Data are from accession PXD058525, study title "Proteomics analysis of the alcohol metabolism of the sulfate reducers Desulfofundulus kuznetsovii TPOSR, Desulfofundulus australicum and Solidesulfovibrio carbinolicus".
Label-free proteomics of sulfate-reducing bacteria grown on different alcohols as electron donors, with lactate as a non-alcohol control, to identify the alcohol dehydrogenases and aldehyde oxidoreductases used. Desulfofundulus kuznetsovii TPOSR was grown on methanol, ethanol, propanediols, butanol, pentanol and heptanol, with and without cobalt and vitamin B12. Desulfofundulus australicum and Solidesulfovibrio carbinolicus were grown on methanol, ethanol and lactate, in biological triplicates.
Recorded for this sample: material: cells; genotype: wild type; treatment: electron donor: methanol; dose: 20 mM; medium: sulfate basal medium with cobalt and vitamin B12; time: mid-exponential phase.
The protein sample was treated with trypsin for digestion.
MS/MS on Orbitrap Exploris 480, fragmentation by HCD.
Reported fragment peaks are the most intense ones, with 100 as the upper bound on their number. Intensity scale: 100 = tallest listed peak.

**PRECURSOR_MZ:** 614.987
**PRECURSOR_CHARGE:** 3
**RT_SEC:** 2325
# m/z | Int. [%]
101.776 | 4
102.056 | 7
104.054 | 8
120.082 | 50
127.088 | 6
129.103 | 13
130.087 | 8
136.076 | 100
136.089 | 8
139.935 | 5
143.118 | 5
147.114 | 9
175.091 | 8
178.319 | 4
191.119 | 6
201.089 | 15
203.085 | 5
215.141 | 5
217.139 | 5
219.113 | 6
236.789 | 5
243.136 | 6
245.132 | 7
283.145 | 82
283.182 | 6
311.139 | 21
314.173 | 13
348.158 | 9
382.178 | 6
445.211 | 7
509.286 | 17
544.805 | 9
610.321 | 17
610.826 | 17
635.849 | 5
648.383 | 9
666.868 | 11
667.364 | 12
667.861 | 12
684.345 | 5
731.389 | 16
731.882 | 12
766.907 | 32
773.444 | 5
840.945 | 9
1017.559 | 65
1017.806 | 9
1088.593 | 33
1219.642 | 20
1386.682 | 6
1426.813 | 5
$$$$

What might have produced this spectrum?
YFAEIMAPFRPMIEK
Est. probability: 99%

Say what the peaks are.
147.114: y1 | 773.444: y6 | 1017.559: y8 | 509.286: y8^2 | 1088.593: y9 | 544.805: y9^2 | 1219.642: y10 | 610.321: y10^2 | 666.868: y11^2 | 731.389: y12^2 | 766.907: y13^2 | 311.139: b2 | 382.178: b3 | 129.103: y1-H2O | 130.087: y1-NH3 | 283.145: a2 | 175.091: int. MA-CO | 191.119: int. FA-CO | 201.089: int. AE | 203.085: int. MA | 215.141: int. EI-CO | 217.139: int. IM-CO | 219.113: int. FA | 243.136: int. EI | 245.132: int. IM | 314.173: int. AEI | 348.158: int. FAE | 102.056: imm(E) | 104.054: imm(M) | 120.082: imm(F) | 136.076: imm(Y) | 610.826: y10^2 M+1 | 667.364: y11^2 M+1 | 667.861: y11^2 M+2

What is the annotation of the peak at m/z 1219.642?
m/z 1219.642: y10, the last 10 residues (MAPFRPMIEK), charge 1+.

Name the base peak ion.
The m/z 136.076 peak is imm(Y), meaning the immonium ion of tyrosine.

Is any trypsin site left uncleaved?
No.

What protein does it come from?
MBL fold hydrolase (C3Y92_17855, A0A4P6HS45, Solidesulfovibrio carbinolicus), residues 189 to 203.